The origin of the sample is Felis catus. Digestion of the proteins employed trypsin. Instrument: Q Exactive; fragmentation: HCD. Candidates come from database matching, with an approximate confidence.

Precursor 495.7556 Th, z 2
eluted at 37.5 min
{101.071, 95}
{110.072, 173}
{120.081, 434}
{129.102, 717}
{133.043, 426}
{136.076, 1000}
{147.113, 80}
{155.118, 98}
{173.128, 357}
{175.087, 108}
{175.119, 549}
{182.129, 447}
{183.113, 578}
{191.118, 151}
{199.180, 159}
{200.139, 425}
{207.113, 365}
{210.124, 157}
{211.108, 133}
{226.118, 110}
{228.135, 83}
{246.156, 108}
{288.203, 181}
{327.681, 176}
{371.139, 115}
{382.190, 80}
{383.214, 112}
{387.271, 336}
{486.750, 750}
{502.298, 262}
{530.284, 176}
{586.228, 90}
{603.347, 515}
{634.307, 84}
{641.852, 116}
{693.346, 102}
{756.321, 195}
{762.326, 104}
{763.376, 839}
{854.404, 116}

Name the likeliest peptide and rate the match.
QVC[Carbamidomethyl]TDVLR (0.99)

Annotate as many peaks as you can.
y1 175.12
y2 288.20
y3 387.27
y4 502.30
y5 603.35
y6 763.38
y6 2+ 382.19
b2 228.14
b2-H2O 210.12
b2-NH3 211.11
b3-NH3 371.14
b5-H2O 586.23
a1 101.07
a2 200.14
p-H2O 2+ 486.75
immonium C(cam) 133.04

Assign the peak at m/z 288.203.
m/z 288.203, ion y2, the last 2 residues (LR), charge 1+.